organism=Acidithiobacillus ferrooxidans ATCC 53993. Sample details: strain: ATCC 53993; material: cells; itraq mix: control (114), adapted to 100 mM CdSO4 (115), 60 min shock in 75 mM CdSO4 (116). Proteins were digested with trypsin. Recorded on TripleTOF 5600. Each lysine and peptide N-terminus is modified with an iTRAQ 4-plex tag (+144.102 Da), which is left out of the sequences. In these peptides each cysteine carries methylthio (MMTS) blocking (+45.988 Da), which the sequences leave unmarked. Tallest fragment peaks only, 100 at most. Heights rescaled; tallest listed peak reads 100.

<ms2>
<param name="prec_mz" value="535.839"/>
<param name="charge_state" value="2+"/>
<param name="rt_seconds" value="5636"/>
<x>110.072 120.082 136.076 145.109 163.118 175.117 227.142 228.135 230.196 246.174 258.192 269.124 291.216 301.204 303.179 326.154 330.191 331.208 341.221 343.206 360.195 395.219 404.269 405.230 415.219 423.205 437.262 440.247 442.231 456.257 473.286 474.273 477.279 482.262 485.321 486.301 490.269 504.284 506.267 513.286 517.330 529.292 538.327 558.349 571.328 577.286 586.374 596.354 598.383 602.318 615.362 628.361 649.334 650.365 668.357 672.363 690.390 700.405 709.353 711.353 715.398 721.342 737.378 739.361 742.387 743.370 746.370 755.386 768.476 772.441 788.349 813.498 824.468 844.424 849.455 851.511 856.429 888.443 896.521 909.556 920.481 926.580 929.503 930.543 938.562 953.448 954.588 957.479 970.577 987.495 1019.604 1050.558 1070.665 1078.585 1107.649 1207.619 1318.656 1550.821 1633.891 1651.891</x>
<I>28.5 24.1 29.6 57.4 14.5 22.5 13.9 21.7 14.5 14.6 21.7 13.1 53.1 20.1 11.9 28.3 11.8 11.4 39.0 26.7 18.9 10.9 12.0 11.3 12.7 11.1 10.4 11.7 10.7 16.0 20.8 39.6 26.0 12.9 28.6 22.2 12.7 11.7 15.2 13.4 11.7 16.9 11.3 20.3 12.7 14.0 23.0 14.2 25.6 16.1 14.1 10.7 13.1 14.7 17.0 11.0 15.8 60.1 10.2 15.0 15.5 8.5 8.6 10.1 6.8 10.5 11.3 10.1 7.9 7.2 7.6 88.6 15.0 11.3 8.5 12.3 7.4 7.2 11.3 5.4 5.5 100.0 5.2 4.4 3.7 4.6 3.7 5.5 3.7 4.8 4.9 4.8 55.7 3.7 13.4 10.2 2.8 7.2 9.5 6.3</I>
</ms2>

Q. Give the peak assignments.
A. y1 +R = 175.12, y2 +Q = 303.18, y3 +G = 360.20, y4 +L = 473.29, y5 +I = 586.37, y6 +N = 700.41, y7 +I = 813.50, b1 +I = 258.19, b3 +IN = 485.32, y4-NH3 = 456.26, a1 = 230.20, whole tag = 145.11

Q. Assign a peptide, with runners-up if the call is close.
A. IINILGQR
Probability correct: 99%

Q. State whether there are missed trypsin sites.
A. No site was missed.

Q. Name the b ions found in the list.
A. b1 and b3.

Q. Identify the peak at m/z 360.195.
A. At m/z 360.195 the ion is y3, which denotes the last 3 residues (GQR), charge 1+.

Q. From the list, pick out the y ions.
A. y1, y2, y3, y4, y5, y6 and y7.